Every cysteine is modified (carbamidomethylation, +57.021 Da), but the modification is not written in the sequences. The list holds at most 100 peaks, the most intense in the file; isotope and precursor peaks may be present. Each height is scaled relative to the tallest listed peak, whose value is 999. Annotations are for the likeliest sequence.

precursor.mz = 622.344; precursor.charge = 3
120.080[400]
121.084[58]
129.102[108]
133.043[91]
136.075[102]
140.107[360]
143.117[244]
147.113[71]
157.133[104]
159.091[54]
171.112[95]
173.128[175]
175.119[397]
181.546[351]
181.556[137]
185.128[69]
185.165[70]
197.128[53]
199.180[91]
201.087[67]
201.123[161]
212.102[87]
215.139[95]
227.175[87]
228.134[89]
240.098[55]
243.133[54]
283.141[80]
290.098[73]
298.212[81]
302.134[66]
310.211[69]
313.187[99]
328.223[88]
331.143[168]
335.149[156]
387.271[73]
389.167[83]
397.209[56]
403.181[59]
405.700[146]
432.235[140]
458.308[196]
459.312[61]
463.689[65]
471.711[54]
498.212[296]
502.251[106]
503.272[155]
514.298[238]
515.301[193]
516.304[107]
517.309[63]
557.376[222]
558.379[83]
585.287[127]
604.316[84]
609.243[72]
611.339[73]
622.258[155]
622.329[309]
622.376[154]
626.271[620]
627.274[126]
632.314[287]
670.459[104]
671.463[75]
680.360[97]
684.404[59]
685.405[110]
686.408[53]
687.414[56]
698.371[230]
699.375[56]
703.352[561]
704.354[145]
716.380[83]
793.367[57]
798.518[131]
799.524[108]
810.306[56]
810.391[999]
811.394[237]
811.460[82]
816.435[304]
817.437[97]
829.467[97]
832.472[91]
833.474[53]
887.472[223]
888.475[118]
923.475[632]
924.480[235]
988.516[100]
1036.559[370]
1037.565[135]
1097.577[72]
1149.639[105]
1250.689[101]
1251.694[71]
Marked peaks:
mz,ion
175.12,y1 +R
335.15,y2 +C
498.21,y3 +Y
626.27,y4 +Q
810.39,y5 +K(prop)
405.70,y5(2+)
923.48,y6 +I
1036.56,y7 +L
1149.64,y8 +L
1250.69,y9 +T
201.12,b2 +LS
403.18,b4 +SD
502.25,b5 +V
716.38,b7 +LT
829.47,b8 +L
684.40,b12(2+)
609.24,y4-17
793.37,y5-17
698.37,b7-18
811.46,b8-18
173.13,a2
290.10,int(SSD)
302.13,int(SDV)
310.21,int(LTL-18)
328.22,int(LTL)
389.17,int(SSDV)
133.04,immonium C(cam)
136.08,immonium Y
627.27,y4 13C
699.38,b7-18 13C
811.39,y5 13C
924.48,y6 13C
1037.57,y7 13C
1251.69,y9 13C
Proposed peptide: LSSDVLTLLIK(prop)QYCR, highly likely
Calculated mass: 1864.0128 Da | Intensity explained: 43% | Source protein: Lon protease homolog, mitochondrial (LONP1, P36776) | Organism: Homo sapiens | Precursor neutral mass: 1864.010 Da | Order not fixed by the main ion series: L1-S2, S3-D4

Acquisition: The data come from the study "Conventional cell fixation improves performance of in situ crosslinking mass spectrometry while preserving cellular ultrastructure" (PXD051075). Species listed for the study: Escherichia coli and Homo sapiens. Sample details: strain: A549; material: cells; treatment: no fixation; dose: 1 mM labeling reagent; time: 30 min labeling; medium: Ham's F-12K with 10% FBS. Digestion enzyme: trypsin. Setup: Orbitrap Eclipse, HCD.